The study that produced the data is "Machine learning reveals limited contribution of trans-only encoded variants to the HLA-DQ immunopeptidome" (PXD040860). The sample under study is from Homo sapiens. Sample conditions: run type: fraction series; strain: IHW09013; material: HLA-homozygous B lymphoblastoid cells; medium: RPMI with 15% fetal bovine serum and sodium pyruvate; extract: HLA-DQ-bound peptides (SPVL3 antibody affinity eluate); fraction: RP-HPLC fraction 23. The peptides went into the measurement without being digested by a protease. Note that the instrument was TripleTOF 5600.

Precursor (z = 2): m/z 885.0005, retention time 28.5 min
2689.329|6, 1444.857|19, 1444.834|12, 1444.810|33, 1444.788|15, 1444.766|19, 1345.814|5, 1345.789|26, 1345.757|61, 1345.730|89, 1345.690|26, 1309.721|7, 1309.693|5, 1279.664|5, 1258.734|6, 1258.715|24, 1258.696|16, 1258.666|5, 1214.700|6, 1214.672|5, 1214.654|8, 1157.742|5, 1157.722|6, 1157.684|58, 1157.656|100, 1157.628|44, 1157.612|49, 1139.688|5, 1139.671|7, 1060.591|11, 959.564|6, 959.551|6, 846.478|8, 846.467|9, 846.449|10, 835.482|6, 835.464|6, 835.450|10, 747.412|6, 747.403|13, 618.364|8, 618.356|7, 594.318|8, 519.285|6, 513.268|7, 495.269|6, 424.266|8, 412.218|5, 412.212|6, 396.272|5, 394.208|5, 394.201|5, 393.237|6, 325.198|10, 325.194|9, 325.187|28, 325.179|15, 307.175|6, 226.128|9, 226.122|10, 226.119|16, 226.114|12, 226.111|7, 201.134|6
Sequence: VPQVSTPTLVEVSRSLG 0.99
Modifications: none; Formula: C77H133N21O26; Precursor mass error: +7.6 ppm; Share of listed intensity explained: 36%; Bonds covered: 12 of 16; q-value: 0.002; Species: Bos taurus; Precursor neutral mass: 1767.986 Da
Marked peaks:
2689.329|6 <n/a>, 1444.857|19 <n/a>, 1444.834|12 <n/a>, 1444.810|33 <y14>, 1444.788|15 <n/a>, 1444.766|19 <n/a>, 1345.814|5 <n/a>, 1345.789|26 <n/a>, 1345.757|61 <n/a>, 1345.730|89 <y13>, 1345.690|26 <n/a>, 1309.721|7 <n/a>, 1309.693|5 <n/a>, 1279.664|5 <n/a>, 1258.734|6 <n/a>, 1258.715|24 <n/a>, 1258.696|16 <y12>, 1258.666|5 <n/a>, 1214.700|6 <n/a>, 1214.672|5 <n/a>, 1214.654|8 <n/a>, 1157.742|5 <n/a>, 1157.722|6 <n/a>, 1157.684|58 <n/a>, 1157.656|100 <y11>, 1157.628|44 <n/a>, 1157.612|49 <n/a>, 1139.688|5 <n/a>, 1139.671|7 <n/a>, 1060.591|11 <y10>, 959.564|6 <n/a>, 959.551|6 <y9>, 846.478|8 <n/a>, 846.467|9 <y8>, 846.449|10 <n/a>, 835.482|6 <n/a>, 835.464|6 <y16^2+>, 835.450|10 <n/a>, 747.412|6 <b14^2+>, 747.403|13 <y7>, 618.364|8 <n/a>, 618.356|7 <y6>, 594.318|8 <b6-H2O>, 519.285|6 <y5>, 513.268|7 <PQVST internal>, 495.269|6 <n/a>, 424.266|8 <n/a>, 412.218|5 <PQVS internal>, 412.212|6 <n/a>, 396.272|5 <n/a>, 394.208|5 <n/a>, 394.201|5 <n/a>, 393.237|6 <n/a>, 325.198|10 <n/a>, 325.194|9 <n/a>, 325.187|28 <b3>, 325.179|15 <n/a>, 307.175|6 <b3-H2O>, 226.128|9 <n/a>, 226.122|10 <n/a>, 226.119|16 <n/a>, 226.114|12 <n/a>, 226.111|7 <n/a>, 201.134|6 <n/a>